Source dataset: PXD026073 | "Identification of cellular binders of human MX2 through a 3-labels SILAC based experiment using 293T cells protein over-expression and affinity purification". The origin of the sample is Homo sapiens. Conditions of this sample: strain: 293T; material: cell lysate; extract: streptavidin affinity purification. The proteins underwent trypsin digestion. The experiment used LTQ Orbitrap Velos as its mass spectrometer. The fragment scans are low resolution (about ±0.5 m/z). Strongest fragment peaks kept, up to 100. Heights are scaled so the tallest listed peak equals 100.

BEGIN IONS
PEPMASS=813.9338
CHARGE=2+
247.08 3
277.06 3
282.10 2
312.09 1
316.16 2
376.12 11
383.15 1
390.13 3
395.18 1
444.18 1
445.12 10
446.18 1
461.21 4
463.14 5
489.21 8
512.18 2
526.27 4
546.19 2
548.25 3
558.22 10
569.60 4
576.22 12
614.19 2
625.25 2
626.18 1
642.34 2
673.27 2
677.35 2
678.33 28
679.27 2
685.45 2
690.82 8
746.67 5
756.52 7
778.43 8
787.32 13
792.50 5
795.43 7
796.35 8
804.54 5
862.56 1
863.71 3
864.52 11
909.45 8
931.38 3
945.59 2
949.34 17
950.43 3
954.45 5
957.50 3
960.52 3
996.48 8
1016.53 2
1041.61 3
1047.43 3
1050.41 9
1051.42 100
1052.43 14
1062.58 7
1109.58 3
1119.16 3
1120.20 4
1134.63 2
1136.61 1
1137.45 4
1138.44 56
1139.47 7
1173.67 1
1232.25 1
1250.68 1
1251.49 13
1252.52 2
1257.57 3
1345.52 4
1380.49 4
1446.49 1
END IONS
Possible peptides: {"VFEISPFEPWITR[Label:13C(6)]": "almost certain"}
PTMs: a heavy SILAC label on R13; Molecular formula: C73[13C]6H113N17O20; Precursor error: -1.1 ppm; Cleavages seen: 8 of 12; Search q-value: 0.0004; Protein: NADH dehydrogenase [ubiquinone] 1 alpha subcomplex subunit 9, mitochondrial (NDUFA9, Q16795); Position in protein: 304-316; Organism: Homo sapiens; Measured neutral mass: 1625.853 Da; Stretches of unproven order: V1-F2, F7-E8, P9-W10, T12-R13
Assignments: 247.08 b2, 282.10 y2, 376.12 b3, 395.18 y3, 461.21 a4, 489.21 b4, 526.27 y8^2+, 548.25 a5, 558.22 b5-18, 576.22 b5, 673.27 b6, 678.33 y5, 679.27 y5 iso1, 690.82 y11^2+, 931.38 b8-18, 949.34 b8, 950.43 b8 iso1, 954.45 y7, 1051.42 y8, 1052.43 y8 iso1, 1138.44 y9, 1139.47 y9 iso1, 1251.49 y10, 1252.52 y10 iso1, 1345.52 b11